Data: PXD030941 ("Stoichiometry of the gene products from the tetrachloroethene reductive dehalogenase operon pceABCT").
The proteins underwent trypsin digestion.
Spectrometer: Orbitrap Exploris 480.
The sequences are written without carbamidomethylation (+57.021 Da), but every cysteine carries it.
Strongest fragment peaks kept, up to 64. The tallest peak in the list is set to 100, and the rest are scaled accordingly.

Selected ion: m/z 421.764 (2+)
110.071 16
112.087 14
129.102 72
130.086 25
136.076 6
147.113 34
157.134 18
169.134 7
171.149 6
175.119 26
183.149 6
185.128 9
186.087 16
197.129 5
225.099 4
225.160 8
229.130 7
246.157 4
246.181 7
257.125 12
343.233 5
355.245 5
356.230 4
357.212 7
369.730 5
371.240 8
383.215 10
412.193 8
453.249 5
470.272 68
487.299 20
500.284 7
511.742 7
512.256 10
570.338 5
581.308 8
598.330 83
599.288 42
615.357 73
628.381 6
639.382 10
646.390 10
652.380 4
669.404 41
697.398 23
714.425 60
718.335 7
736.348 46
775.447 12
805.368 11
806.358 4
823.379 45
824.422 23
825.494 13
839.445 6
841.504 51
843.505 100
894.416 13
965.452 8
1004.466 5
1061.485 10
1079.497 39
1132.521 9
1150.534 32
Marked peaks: 175.119 [y1], 615.357 [y6], 714.425 [y7], 470.272 [b5], 355.245 [y3-H2O], 356.230 [y3-NH3], 598.330 [y6-NH3], 697.398 [y7-NH3], 453.249 [b5-NH3], 112.087 [immonium R-NH3]
Ranking:
1. KVGNAVVR - high
Modified residues: none; Molecular formula: C36H67N13O10; Calculated mass: 841.5134 Da; Explained intensity: 28%